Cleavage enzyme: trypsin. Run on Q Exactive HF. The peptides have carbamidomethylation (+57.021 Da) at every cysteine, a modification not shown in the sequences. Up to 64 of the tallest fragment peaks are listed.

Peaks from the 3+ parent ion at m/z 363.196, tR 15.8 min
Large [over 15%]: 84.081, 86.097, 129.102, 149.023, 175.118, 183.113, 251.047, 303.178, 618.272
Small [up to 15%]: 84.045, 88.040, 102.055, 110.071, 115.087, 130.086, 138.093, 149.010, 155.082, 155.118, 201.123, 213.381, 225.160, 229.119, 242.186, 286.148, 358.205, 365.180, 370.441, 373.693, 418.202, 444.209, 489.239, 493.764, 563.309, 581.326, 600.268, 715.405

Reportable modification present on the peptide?
No, none.

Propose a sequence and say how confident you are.
EVLKEADQR (99%)

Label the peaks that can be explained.
84.045 = imm(E-18), 84.081 = imm(K-17), 86.097 = imm(L/I), 88.040 = imm(D), 102.055 = a1, 175.118 = y1, 201.123 = a2, 229.119 = b2, 286.148 = y2-17, 303.178 = y2, 365.180 = y6-17^2, 373.693 = y6^2, 418.202 = y3, 444.209 = internal KEAD, 489.239 = y4, 581.326 = b5-18, 600.268 = y5-18, 618.272 = y5

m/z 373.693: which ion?
The annotation at m/z 373.693 is y6^2, which stands for the last 6 residues (KEADQR), charge 2+.

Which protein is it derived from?
Alanine--tRNA ligase (DPMN_169393, A0A9D4DV47), residues 454 to 462.

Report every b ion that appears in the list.
b2.